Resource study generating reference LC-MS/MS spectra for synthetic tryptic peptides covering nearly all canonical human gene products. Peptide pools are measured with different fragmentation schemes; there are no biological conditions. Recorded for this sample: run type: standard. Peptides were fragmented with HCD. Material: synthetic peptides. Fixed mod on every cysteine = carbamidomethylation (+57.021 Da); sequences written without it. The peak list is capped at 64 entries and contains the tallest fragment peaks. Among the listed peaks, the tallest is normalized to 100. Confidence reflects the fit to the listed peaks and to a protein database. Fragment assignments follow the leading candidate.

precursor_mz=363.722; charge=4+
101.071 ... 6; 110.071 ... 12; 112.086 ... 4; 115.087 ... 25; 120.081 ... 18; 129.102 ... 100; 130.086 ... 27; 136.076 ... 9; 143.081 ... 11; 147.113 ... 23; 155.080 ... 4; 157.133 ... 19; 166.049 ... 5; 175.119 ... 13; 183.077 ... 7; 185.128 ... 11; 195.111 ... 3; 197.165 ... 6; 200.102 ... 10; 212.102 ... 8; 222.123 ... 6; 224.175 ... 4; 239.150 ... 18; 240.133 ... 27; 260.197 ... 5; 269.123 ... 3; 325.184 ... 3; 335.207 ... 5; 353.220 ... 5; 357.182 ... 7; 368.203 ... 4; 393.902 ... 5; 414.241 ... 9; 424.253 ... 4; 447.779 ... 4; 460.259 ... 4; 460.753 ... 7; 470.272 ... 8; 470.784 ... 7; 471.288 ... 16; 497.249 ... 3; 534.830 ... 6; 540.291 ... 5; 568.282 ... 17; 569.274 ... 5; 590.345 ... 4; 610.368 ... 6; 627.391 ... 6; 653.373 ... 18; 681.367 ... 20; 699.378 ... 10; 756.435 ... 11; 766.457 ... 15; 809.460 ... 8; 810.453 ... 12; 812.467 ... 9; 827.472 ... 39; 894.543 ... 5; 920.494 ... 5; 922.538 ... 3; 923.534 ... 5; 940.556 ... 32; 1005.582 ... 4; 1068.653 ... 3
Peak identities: y1 = 147.113, y2 = 260.197, y4 = 471.288, y5 = 627.391, y6 = 756.435, y7 = 827.472, y7(2+) = 414.241, y8 = 940.556, y8(2+) = 470.784, y9 = 1068.653, y9(2+) = 534.830, b2 = 185.128, y1-18 = 129.102, y1-17 = 130.086, y5-17 = 610.368, y7-18 = 809.460, y7-17 = 810.453, y8-18 = 922.538, y8-17 = 923.534, y10-17(2+) = 590.345, a2 = 157.133, int. PNI = 325.184, int. RPN = 368.203, int. LAER = 470.272, int. ERPN = 497.249, imm. Q = 101.071, imm. R-17 = 112.086
Possible peptides: {"LAAQKLAERPNIK": "high, 99%"}
Molecular formula: C64H114N20O18 | Calculated mass: 1450.8620 Da | Explained intensity: 52% | Residues the ladder does not order: L1-A2, A3-Q4, P10-N11